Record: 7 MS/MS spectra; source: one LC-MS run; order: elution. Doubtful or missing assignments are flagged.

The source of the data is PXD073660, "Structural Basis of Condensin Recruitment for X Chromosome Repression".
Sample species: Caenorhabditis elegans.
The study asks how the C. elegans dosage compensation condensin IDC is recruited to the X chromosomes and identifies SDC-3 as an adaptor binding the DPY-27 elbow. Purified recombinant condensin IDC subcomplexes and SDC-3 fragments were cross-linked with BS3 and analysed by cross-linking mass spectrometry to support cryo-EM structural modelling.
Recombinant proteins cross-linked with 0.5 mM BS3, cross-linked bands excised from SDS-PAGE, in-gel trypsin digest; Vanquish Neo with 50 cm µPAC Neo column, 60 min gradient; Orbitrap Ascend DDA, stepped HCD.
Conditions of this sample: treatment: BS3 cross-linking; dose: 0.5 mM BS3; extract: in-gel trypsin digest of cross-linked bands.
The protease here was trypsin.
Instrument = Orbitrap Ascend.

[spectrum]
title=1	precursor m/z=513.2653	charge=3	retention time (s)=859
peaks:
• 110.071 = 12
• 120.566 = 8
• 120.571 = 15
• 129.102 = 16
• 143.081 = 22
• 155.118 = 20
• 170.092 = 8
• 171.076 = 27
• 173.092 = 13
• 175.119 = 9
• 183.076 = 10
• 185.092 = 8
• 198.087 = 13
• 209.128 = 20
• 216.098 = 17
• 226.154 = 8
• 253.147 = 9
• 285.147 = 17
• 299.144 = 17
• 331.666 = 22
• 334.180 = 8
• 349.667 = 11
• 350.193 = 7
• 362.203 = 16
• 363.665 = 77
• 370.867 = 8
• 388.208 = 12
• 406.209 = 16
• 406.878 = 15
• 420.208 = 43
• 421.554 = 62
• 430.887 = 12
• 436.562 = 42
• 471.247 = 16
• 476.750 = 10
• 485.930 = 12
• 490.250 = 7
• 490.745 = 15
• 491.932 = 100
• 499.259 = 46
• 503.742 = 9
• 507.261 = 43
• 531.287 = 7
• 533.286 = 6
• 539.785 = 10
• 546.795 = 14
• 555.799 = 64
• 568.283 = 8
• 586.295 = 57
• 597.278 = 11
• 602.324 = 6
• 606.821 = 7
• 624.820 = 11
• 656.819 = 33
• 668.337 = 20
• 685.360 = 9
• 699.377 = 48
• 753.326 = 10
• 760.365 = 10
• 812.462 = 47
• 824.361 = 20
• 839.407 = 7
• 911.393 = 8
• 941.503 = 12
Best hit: (+26)-AKSM(ox)HELISHGGTK, 0.70
Ion assignments: 362.203 = y4, 499.259 = y5, 586.295 = y6, 699.377 = y7, 350.193 = y7++, 812.462 = y8, 941.503 = y9, 539.785 = y10++, 656.819 = y12++, 226.154 = b2, 597.278 = b5, 299.144 = b5++, 363.665 = b6++, 839.407 = b7, 420.208 = b7++, 476.750 = b8++, 129.102 = y1-H2O, 173.092 = y4-NH3++, 568.283 = y6-H2O, 624.820 = y12-CH4SO++, 209.128 = b2-NH3, 533.286 = b5-CH4SO, 491.932 = precursor-CH4SO+++, 507.261 = precursor-H2O+++, 198.087 = int GGT-H2O, 216.098 = int GGT, 110.071 = H immonium

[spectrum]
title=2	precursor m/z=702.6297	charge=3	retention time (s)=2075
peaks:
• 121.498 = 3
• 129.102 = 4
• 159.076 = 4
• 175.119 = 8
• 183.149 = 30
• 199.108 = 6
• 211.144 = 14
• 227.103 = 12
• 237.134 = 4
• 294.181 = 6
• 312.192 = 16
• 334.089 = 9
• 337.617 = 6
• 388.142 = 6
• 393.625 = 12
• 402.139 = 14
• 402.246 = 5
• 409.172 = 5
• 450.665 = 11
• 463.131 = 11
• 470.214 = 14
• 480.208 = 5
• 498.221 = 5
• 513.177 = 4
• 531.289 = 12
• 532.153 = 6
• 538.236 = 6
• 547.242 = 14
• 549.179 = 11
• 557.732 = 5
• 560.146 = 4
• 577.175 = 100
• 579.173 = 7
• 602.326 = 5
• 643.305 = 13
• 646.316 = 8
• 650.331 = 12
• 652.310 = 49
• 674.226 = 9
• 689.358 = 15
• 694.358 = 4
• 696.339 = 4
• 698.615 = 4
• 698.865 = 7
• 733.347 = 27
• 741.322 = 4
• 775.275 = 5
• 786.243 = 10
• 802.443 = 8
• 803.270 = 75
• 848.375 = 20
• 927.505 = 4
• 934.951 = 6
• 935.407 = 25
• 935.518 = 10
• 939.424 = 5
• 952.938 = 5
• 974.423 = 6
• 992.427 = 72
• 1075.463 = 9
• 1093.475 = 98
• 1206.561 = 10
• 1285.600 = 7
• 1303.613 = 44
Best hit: (ac)-C(cam)MENPEPITGSDSDENLR, 0.70
Ion assignments: 175.119 = y1, 402.246 = y3, 531.289 = y4, 646.316 = y5, 733.347 = y6, 848.375 = y7, 935.407 = y8, 992.427 = y9, 1093.475 = y10, 547.242 = y10++, 1206.561 = y11, 1303.613 = y12, 652.310 = y12++, 334.089 = b2, 463.131 = b3, 577.175 = b4, 674.226 = b5, 803.270 = b6, 974.423 = y9-H2O, 1075.463 = y10-H2O, 538.236 = y10-H2O++, 1285.600 = y12-H2O, 643.305 = y12-H2O++, 560.146 = b4-NH3, 786.243 = b6-NH3, 549.179 = a4, 775.275 = a6, 159.076 = int TG, 183.149 = int PI-CO, 199.108 = int PE-CO, 211.144 = int PI, 227.103 = int PE, 294.181 = int PIT-H2O, 312.192 = int PIT

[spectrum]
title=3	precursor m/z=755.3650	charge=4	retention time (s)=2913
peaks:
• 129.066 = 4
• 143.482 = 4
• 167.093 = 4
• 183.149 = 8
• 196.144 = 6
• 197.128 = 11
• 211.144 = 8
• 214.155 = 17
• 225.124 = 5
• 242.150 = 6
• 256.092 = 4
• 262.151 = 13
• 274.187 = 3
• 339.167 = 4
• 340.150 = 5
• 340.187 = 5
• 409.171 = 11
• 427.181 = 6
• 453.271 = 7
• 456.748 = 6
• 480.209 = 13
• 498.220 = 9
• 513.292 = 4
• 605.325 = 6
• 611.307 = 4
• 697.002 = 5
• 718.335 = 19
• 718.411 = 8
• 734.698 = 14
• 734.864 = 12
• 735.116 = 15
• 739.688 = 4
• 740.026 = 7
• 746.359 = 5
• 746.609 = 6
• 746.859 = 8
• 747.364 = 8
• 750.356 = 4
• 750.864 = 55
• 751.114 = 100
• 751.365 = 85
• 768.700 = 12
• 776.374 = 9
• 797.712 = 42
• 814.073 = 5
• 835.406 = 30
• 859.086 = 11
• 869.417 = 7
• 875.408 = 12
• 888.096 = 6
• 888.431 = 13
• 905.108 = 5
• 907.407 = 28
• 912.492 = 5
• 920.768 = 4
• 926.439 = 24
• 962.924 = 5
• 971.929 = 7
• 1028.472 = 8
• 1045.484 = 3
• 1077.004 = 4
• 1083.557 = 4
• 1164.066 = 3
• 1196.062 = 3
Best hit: QIDSALSSGTVM(ox)RDSNGEEIH(cam)LTLESR, 0.40
Ion assignments: 262.151 = y2, 605.325 = y5, 718.411 = y6, 912.492 = y7, 456.748 = y7++, 513.292 = y8++, 739.688 = y19+++, 768.700 = y20+++, 1196.062 = y21++, 797.712 = y21+++, 835.406 = y22+++, 859.086 = y23+++, 888.096 = y24+++, 926.439 = y25+++, 242.150 = b2, 1164.066 = y21-CH4SO++, 225.124 = b2-NH3, 339.167 = b3-H2O, 340.150 = b3-NH3, 427.181 = b4-NH3, 498.220 = b5-NH3, 611.307 = b6-NH3, 214.155 = a2, 750.864 = precursor-H2O++++, 751.114 = precursor-NH3++++, 740.026 = y19+++ M+1, 751.365 = precursor-NH3++++ M+1, 888.431 = y24+++ M+1

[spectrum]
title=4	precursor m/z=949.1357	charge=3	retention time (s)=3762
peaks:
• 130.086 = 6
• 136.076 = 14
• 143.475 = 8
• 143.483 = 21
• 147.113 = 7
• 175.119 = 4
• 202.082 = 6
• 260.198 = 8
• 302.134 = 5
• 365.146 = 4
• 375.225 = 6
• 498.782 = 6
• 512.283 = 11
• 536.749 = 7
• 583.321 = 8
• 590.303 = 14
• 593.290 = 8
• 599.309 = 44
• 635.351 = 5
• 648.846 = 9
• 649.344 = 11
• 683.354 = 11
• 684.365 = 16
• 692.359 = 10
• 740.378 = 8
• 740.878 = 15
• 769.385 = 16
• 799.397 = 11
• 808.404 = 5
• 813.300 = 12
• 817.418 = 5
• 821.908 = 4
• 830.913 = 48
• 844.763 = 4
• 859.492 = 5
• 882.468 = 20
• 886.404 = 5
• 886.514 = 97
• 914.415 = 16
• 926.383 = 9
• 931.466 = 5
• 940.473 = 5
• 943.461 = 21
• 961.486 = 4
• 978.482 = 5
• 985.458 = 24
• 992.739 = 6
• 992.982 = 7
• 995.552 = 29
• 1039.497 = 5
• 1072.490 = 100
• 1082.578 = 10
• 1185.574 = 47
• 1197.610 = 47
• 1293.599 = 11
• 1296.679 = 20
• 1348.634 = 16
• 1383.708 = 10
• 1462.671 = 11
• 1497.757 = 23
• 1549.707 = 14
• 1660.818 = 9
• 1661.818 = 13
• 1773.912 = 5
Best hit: (+26)-ATDLRADLLSDVSNYISADDTAHDLK, 0.45
Ion assignments: 147.113 = y1, 260.198 = y2, 375.225 = y3, 512.283 = y4, 684.365 = y6, 799.397 = y7, 914.415 = y8, 985.458 = y9, 1072.490 = y10, 536.749 = y10++, 1185.574 = y11, 593.290 = y11++, 1348.634 = y12, 1462.671 = y13, 1549.707 = y14, 844.763 = y23+++, 583.321 = b5, 769.385 = b7, 882.468 = b8, 995.552 = b9, 1082.578 = b10, 1197.610 = b11, 599.309 = b11++, 1296.679 = b12, 648.846 = b12++, 1383.708 = b13, 692.359 = b13++, 1497.757 = b14, 1660.818 = b15, 830.913 = b15++, 1773.912 = b16, 1293.599 = b24++, 130.086 = y1-NH3, 590.303 = b11-H2O++, 683.354 = b13-H2O++, 740.378 = b14-H2O++, 821.908 = b15-H2O++, 943.461 = precursor-NH3+++, 202.082 = int SN, 302.134 = int SDV, 365.146 = int SNY, 136.076 = Y immonium, 649.344 = b12++ M+1, 1661.818 = b15 M+1

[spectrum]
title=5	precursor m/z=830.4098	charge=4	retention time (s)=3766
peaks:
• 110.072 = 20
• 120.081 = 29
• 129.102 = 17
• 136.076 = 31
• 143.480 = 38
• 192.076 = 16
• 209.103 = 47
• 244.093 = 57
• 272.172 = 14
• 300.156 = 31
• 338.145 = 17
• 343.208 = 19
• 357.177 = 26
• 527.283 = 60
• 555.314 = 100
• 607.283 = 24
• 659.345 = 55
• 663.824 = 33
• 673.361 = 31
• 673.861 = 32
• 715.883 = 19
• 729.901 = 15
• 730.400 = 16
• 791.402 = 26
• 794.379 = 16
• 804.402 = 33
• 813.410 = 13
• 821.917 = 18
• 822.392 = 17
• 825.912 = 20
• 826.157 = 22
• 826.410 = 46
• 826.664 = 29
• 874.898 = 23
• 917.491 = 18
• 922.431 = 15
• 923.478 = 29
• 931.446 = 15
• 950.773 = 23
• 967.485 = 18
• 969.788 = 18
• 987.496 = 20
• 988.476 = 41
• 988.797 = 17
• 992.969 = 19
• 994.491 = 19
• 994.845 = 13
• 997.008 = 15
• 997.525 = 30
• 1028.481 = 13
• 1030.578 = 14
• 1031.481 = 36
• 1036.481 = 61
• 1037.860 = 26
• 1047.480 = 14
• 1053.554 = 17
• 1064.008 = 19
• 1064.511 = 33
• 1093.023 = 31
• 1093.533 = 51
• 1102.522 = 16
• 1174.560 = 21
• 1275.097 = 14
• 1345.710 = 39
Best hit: no reliable match

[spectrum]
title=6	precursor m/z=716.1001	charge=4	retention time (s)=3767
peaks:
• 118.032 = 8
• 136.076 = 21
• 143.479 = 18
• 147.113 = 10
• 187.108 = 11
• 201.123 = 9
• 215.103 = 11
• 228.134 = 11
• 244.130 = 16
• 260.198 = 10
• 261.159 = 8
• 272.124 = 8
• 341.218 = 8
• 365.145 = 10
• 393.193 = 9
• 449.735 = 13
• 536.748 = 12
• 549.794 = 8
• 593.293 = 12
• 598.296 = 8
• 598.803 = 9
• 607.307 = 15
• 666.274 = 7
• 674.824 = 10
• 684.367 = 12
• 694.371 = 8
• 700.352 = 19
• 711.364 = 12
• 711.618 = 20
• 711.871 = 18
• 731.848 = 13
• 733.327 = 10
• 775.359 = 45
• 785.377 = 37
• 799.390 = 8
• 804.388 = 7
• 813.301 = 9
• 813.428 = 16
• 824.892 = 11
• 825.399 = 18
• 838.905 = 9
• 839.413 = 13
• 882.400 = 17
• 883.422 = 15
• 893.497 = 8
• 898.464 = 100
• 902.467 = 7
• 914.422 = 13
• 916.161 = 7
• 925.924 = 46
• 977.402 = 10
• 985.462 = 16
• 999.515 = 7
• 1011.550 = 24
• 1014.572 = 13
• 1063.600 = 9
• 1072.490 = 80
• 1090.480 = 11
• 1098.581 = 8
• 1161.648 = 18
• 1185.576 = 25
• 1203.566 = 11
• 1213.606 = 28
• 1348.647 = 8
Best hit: (ac)-ATDLRADLLSDVSNYISADDTAHDLK, 0.70
Ion assignments: 147.113 = y1, 260.198 = y2, 684.367 = y6, 799.390 = y7, 914.422 = y8, 985.462 = y9, 1072.490 = y10, 536.748 = y10++, 1185.576 = y11, 593.293 = y11++, 1348.647 = y12, 674.824 = y12++, 731.848 = y13++, 775.359 = y14++, 824.892 = y15++, 882.400 = y16++, 925.924 = y17++, 215.103 = b2, 785.377 = b7, 393.193 = b7++, 898.464 = b8, 449.735 = b8++, 1011.550 = b9, 1098.581 = b10, 549.794 = b10++, 1213.606 = b11, 607.307 = b11++, 700.352 = b13++, 838.905 = b15++, 598.296 = b11-H2O++, 187.108 = a2, 201.123 = int LS, 365.145 = int SNY, 136.076 = Y immonium, 598.803 = b11-H2O++ M+1, 825.399 = y15++ M+1, 839.413 = b15++ M+1

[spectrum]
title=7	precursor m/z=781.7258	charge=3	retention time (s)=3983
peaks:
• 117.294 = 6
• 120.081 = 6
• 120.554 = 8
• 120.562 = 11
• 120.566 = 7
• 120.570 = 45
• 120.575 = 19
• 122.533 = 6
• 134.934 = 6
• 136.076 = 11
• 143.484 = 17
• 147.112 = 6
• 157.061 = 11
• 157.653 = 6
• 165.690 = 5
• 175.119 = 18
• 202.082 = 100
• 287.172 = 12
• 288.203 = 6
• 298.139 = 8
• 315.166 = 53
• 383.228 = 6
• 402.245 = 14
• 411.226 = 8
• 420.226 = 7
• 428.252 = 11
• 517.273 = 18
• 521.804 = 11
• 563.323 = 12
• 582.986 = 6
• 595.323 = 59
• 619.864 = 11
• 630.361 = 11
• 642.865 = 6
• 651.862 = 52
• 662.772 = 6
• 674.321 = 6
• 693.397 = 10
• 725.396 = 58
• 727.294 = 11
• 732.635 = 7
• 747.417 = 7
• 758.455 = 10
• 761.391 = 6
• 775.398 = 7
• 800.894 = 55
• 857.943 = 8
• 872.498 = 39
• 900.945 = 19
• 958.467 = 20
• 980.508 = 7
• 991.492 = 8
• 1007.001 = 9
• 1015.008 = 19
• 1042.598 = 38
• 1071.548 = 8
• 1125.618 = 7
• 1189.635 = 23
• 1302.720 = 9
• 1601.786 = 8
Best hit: SNILDSIC(triox)FIM(ox)GINKLDNIR, 0.90
Share of listed intensity explained: 72%
Backbone bonds with an ion: 16 of 19
Residues the ladder does not order: S1-N2, S6-I7, G12-I13
Ion assignments: 175.119 = y1, 288.203 = y2, 402.245 = y3, 517.273 = y4, 630.361 = y5, 758.455 = y6, 872.498 = y7, 1042.598 = y9, 521.804 = y9++, 1189.635 = y10, 595.323 = y10++, 1302.720 = y11, 651.862 = y11++, 725.396 = y12++, 800.894 = y13++, 900.945 = y15++, 958.467 = y16++, 1015.008 = y17++, 1071.548 = y18++, 202.082 = b2, 315.166 = b3, 428.252 = b4, 563.323 = y10-CH4SO++, 619.864 = y11-CH4SO++, 642.865 = y11-H2O++, 693.397 = y12-CH4SO++, 298.139 = b3-NH3, 411.226 = b4-NH3, 287.172 = a3, 120.081 = F immonium